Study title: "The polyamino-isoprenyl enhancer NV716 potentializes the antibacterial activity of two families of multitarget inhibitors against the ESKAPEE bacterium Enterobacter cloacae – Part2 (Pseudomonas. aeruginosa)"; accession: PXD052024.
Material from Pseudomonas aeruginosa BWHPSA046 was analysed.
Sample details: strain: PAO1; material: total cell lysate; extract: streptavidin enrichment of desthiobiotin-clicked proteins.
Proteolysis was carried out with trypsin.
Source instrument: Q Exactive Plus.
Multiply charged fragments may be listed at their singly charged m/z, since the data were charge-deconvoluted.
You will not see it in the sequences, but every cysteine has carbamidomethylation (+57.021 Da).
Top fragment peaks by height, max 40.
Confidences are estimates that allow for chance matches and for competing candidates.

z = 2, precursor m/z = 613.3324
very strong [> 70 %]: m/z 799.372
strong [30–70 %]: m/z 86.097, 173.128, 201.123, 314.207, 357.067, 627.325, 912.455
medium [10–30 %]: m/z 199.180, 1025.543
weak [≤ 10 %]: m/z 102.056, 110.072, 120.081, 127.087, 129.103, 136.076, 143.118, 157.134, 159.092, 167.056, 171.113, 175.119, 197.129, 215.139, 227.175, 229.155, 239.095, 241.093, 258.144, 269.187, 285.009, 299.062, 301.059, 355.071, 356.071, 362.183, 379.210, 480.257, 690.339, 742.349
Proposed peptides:
1. SLLIGDFTFGR, probability 0.99
Mods: none
Precursor error: -0.0 ppm
Backbone bonds with an ion: 8 of 10
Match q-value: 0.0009
Residues whose order the peaks leave open: S1-L2, F9-G10
Peak assignments: {"L/I immonium": 86.097, "F immonium": 120.081, "IG-CO internal": 143.118, "IG internal": 171.113, "a2": 173.128, "y1": 175.119, "LL-CO internal": 199.180, "b2": 201.123, "LL internal": 227.175, "b3": 314.207, "y3-NH3": 362.183, "y3": 379.210, "y4": 480.257, "y5": 627.325, "y6": 742.349, "y7": 799.372, "y8": 912.455, "y9": 1025.543}